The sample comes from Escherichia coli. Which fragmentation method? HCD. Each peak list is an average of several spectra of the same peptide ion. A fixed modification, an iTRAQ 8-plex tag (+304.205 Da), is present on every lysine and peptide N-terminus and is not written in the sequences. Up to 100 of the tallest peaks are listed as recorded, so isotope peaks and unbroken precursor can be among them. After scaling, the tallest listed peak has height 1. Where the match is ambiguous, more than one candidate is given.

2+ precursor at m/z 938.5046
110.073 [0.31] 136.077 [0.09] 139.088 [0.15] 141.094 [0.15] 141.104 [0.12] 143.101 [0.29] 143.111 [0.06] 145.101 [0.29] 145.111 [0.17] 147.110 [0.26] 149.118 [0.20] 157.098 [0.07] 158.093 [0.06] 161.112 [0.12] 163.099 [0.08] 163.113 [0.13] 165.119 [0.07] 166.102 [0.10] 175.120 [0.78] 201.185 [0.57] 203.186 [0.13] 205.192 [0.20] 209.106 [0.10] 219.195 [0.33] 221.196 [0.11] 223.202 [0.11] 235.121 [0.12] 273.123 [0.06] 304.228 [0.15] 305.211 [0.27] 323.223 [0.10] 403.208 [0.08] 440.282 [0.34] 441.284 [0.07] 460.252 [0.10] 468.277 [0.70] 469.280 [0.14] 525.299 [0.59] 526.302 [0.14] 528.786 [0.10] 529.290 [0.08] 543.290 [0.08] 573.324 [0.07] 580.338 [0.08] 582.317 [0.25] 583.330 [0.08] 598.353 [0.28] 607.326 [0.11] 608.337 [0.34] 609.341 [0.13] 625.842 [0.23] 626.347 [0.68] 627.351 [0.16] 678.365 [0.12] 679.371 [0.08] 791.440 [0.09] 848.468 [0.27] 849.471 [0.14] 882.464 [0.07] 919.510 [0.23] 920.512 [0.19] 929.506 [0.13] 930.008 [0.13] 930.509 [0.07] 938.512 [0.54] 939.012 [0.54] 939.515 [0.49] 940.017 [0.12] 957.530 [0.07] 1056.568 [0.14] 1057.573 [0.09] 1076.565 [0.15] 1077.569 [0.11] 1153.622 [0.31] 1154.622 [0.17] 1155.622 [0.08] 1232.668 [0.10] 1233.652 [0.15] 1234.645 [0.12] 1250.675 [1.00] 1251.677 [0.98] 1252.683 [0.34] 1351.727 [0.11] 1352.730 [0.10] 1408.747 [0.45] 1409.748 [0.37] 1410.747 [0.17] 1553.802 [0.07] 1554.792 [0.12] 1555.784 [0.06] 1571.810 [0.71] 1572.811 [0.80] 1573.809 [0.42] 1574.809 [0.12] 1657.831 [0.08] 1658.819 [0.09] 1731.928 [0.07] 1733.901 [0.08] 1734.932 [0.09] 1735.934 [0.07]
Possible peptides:
#1 YGTPPHAGLAFGLDR | 99%
Theoretical neutral mass: 1874.9946 Da
Explained intensity: 65%
Bonds covered: 12 of 14
From protein: Aspartate--tRNA ligase (aspS, P21889)
Location: 523-537
Taxon: Escherichia coli
Order taken from the database: G12-D14
Peaks accounted for:
110.07	imm(H)
136.08	imm(Y)
158.09	y1-NH3
175.12	y1
209.11	int HA
235.12	int PH
273.12	y2-NH3
305.21	whole tag
403.21	int PPHA
440.28	a1
441.28	a1 isotope
460.25	y4
468.28	b1
469.28	b1 isotope
525.30	b2
526.30	b2 isotope
528.79	y10^2+
529.29	y10^2+ isotope
543.29	b8^2+
573.32	int PPHAGL
598.35	a3
607.33	y5
608.34	b3-H2O
609.34	b3-H2O isotope
625.84	y12^2+
626.35	b3
627.35	b3 isotope
678.37	y6
679.37	y6 isotope
791.44	y7
848.47	y8
849.47	y8 isotope
919.51	y9
920.51	y9 isotope
929.51	precursor-H2O^2+
930.01	precursor-H2O^2+ isotope
930.51	precursor-H2O^2+ 2nd isotope
938.51	precursor^2+
939.01	precursor^2+ isotope
939.52	precursor^2+ 2nd isotope
940.02	precursor^2+ 3rd isotope
957.53	b6
1056.57	y10
1057.57	y10 isotope
1153.62	y11
1154.62	y11 isotope
1155.62	y11 2nd isotope
1232.67	y12-H2O
1233.65	y12-NH3
1234.65	y12-NH3 isotope
1250.68	y12
1251.68	y12 isotope
1252.68	y12 2nd isotope
1351.73	y13
1352.73	y13 isotope
1408.75	y14
1409.75	y14 isotope
1410.75	y14 2nd isotope